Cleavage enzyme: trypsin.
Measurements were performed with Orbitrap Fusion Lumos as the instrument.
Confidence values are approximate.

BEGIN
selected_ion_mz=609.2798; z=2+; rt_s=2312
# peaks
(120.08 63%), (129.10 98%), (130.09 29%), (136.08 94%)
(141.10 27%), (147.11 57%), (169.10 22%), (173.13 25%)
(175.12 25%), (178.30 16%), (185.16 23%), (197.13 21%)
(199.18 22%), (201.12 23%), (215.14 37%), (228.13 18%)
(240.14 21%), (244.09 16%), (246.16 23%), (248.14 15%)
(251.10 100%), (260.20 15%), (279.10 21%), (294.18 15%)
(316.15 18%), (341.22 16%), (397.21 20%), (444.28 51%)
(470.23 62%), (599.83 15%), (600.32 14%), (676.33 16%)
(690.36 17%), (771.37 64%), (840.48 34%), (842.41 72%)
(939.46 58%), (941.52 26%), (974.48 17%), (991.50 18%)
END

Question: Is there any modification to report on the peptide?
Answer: None to report.

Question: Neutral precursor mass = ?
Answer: 1216.545 Da, found by subtracting 1.00728 from the m/z and multiplying the difference by 2.

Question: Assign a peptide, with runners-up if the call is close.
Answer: DYPAGEQYFK
Confidence: 99%

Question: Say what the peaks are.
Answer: 147.11: y1 | 294.18: y2 | 771.37: y6 | 842.41: y7 | 939.46: y8 | 470.23: y8²⁺ | 279.10: b2 | 129.10: y1-H2O | 130.09: y1-NH3 | 251.10: a2 | 141.10: PA-CO internal | 169.10: PA internal | 120.08: imm F | 136.08: imm Y

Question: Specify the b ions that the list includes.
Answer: b2.